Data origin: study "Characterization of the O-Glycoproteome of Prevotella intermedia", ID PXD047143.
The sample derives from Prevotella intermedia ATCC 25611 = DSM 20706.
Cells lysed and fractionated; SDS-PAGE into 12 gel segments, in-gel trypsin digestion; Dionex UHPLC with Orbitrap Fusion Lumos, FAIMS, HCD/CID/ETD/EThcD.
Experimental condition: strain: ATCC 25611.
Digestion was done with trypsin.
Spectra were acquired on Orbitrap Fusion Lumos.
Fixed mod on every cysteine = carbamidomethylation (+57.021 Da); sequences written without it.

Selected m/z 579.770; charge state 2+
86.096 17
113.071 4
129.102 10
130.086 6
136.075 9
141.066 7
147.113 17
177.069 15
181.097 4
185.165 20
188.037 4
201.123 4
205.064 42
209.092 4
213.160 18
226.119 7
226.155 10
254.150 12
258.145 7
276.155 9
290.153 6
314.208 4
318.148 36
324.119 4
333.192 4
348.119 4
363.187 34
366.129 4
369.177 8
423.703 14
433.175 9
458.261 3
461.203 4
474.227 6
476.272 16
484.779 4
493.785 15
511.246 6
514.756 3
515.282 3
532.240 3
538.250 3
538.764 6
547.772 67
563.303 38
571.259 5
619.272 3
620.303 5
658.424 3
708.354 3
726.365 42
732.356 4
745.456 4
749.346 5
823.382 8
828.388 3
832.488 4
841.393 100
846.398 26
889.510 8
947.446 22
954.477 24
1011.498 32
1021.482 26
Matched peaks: 147.113 y_1; 276.155 y_2; 363.187 y_3; 476.272 y_4; 563.303 y_5; 726.365 y_6; 841.393 y_7; 954.477 y_8; 1011.498 y_9; 205.064 b_2; 318.148 b_3; 433.175 b_4; 129.102 y_1-18; 130.086 y_1-17; 258.145 y_2-18; 458.261 y_4-18; 708.354 y_6-18; 823.382 y_7-18; 141.066 b_2-64; 254.150 b_3-64; 369.177 b_4-64; 532.240 b_5-64; 619.272 b_6-64; 732.356 b_7-64; 177.069 a_2; 290.153 a_3; 547.772 prec-64^2+; 571.259 prec-17^2+; 201.123 internal SL; 348.119 internal DYS-18; 366.129 internal DYS; 86.096 Imm-L/I; 136.075 Imm-Y
Leading candidate: M(+15.99)GLDYSLSEK
How sure: 99%
Calculated monoisotopic mass: 1157.5274 Da
Share of listed intensity explained: 70%
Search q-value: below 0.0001
Observed mass: 1157.525 Da
Order taken from the database: none
Further peaks fit a co-eluting peptide: IVTPEGTEWK [z=2] - 213.160 b_2; 314.208 b_3; 333.192 y_2; 620.303 y_5; 749.346 y_6; 846.398 y_7; 947.446 y_8